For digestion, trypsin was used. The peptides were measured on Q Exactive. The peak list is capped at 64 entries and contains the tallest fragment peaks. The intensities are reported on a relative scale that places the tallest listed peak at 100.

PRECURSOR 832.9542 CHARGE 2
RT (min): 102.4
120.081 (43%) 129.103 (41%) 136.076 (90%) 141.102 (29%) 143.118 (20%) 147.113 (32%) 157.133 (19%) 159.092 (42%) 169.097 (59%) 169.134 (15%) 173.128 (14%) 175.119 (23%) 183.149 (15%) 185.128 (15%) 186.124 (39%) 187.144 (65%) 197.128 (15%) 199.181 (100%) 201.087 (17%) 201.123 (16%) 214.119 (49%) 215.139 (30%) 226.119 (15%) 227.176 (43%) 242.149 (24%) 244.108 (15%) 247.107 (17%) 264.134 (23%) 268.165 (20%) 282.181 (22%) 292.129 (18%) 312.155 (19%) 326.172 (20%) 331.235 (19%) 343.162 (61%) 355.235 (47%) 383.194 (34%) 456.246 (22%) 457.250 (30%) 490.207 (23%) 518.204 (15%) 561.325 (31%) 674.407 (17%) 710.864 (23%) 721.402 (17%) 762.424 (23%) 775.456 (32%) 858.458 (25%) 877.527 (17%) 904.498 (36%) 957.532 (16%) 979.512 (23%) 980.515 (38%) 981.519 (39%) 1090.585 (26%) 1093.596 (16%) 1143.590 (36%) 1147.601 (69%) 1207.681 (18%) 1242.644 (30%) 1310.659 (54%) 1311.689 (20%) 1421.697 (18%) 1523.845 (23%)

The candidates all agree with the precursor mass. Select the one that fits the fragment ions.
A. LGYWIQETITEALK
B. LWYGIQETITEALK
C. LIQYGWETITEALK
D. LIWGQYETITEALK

Answer: C

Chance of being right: 0.99
Fragment matches: y1 147.11; y3 331.24; y5 561.33; y6 674.41; y7 775.46; y8 904.50; y9 1090.59; y10 1147.60; y11 1310.66; b2 227.18; b3 355.24; y1-18 129.10; y12-17 1421.70; y12-18^2 710.86; a2 199.18; immonium Y 136.08; immonium W 159.09